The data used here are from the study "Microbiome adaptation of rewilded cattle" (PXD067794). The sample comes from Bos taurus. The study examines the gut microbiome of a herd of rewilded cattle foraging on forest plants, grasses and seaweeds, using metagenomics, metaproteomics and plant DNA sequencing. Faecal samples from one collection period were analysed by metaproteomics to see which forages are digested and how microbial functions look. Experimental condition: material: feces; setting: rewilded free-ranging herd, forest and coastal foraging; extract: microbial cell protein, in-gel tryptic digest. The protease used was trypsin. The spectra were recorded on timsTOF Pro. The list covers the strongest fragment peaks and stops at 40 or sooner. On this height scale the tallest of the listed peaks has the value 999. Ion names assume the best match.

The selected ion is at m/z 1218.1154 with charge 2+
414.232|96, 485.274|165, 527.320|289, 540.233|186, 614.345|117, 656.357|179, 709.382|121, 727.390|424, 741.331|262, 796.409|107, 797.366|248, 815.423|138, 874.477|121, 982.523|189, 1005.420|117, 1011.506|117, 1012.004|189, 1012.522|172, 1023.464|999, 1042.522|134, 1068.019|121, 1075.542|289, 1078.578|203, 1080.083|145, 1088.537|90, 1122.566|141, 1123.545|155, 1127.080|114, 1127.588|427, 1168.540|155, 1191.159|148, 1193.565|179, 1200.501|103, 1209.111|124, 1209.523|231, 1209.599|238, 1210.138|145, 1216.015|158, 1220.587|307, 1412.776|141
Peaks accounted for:
414.232 b4
527.320 b5
540.233 y4
656.357 b6
709.382 b7-H2O
727.390 b7
796.409 b8-H2O
797.366 y6
982.523 b10
1011.506 y18^2
1012.004 y18^2 13C
1012.522 b19^2
1023.464 y8
1075.542 y19^2
1127.588 b21^2
1193.565 y10
1209.111 p-H2O^2
1209.599 p-NH3^2
1412.776 b14
First choice: VSVQLEASPAFLAVPEKEQETY (0.99)
PTMs: none
Elemental formula: C110H171N25O37
Mass error: -4.3 ppm
Source protein: Alpha-2-macroglobulin (A2M, Q7SIH1)
Location: 826-847
Observed mass: 2434.216 Da
Specificity: one end was not made by the enzyme
Residues the ladder does not order: V1-V3, S8-A10, F11-L12, A13-V14, P15-E16, K17-E18, E20-T21